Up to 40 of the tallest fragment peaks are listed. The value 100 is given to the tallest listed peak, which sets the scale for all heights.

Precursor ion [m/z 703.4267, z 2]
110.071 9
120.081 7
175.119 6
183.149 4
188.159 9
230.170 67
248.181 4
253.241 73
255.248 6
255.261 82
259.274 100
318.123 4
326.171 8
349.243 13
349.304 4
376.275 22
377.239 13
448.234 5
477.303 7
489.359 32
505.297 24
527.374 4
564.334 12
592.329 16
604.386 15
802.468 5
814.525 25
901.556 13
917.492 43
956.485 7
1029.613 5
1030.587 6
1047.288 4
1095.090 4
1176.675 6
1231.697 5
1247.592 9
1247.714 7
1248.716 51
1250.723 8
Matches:
#1 [TMT6plex]-FQSPIDIK[TMT6plex] (0.99)
Modifications: a TMT 6/10/11-plex tag on the N-terminus and a TMT 6/10/11-plex tag on K8 | Error: +0.4 ppm | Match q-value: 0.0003 | Precursor neutral mass: 1404.839 Da | Stretches of unproven order: P4-I5
Explained peaks: 230.170 cleaved tag, 917.492 b6, 489.359 y2, 814.525 y5, 505.297 b2, 376.275 y1, 592.329 b3, 604.386 y3, 377.239 b1, 901.556 y6, 349.243 a1, 564.334 a3, 326.171 internal PID, 477.303 a2, 120.081 immonium F, 802.468 b5, 1029.613 y7

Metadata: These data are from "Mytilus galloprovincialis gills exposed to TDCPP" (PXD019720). This one is from Mytilus galloprovincialis. Experimental condition: run type: fraction series; material: gills; mixed conditions: control, solvent control (acetone) and TDCPP 10 µg/L at 7 and 28 days; extract: high pH reversed-phase peptide fraction; fraction: fraction 6. Peptides were produced with trypsin as the protease. MS instrument: LTQ Orbitrap Elite.